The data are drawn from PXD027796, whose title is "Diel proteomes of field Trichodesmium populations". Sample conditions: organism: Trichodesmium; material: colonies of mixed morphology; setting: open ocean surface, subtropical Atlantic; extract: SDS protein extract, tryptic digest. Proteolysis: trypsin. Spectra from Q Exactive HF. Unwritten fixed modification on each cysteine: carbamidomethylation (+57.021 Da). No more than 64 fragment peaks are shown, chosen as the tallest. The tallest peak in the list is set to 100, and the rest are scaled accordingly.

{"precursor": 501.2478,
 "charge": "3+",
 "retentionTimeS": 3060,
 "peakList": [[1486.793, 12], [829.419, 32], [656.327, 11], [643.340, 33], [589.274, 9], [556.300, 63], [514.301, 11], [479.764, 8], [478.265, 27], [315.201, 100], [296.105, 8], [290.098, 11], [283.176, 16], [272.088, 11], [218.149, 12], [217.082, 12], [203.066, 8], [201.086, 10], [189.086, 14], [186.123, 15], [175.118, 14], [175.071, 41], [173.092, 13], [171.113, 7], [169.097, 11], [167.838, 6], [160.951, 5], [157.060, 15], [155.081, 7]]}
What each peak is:
218.149 y2
315.201 y3
514.301 y5
643.340 y6
829.419 y7
556.300 y10²⁺
175.071 b2
290.098 b3
157.060 b2-H2O
272.088 b3-H2O
155.081 int(PG)
169.097 int(PA)
173.092 int(EA-CO)
186.123 int(GK)
189.086 int(DT-CO)
201.086 int(EA)
203.066 int(SD)
217.082 int(DT)
283.176 int(PGK)
Proposed peptide: SSDTPGKWEAQPAK, 99%
Share of listed intensity explained: 80%; Bonds covered: 8 of 13; Observed mass: 1500.722 Da